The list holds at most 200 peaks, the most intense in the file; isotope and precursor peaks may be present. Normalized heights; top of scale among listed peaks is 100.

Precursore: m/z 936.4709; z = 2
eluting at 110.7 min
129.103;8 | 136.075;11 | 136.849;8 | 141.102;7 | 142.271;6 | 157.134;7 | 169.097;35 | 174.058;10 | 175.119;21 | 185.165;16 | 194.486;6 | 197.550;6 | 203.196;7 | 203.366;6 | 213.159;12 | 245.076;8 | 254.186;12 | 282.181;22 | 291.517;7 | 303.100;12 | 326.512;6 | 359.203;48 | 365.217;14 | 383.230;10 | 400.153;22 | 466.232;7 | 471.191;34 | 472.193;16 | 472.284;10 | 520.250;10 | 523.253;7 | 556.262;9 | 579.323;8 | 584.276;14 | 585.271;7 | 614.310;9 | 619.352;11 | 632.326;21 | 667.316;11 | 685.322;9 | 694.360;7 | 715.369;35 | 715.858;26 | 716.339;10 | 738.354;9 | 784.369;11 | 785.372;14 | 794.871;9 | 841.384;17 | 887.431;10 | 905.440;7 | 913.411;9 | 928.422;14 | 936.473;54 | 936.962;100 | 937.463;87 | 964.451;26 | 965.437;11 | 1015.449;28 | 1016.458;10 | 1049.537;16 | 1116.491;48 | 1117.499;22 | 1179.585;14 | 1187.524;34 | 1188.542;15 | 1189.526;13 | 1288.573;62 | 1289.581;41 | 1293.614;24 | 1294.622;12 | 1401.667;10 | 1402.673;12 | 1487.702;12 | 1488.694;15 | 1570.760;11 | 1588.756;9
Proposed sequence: VLATGHDEGMLEFIPSR - 99%
Mass error: +1.3 ppm | Intensity explained: 21% | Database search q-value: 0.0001 | Precursor neutral mass: 1870.927 Da
Matched peaks: y1+ 175.12, a2+ 185.17, b2+ 213.16, y3+ 359.20, y4+ 472.28, b6+ 579.32, y5+ 619.35, b7+ 694.36, y14++ 794.87, precursor++ 936.47, y9+ 1049.54, y11+ 1293.61, y11+ isotope 1294.62, y13+ 1487.70, y13+ isotope 1488.69, y14+ 1588.76

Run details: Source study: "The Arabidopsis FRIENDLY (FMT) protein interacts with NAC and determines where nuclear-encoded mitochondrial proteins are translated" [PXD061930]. Taxonomy: Arabidopsis thaliana. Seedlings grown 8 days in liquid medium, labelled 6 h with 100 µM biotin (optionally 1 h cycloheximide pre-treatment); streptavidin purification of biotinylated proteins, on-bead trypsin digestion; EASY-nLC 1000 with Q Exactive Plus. Experimental condition: material: seedlings; time: 8 days growth, 6 h biotin labelling; medium: liquid medium; extract: streptavidin-purified biotinylated proteins, on-bead trypsin digest. Enzyme used for proteolysis: trypsin. Note that the instrument was Q Exactive Plus.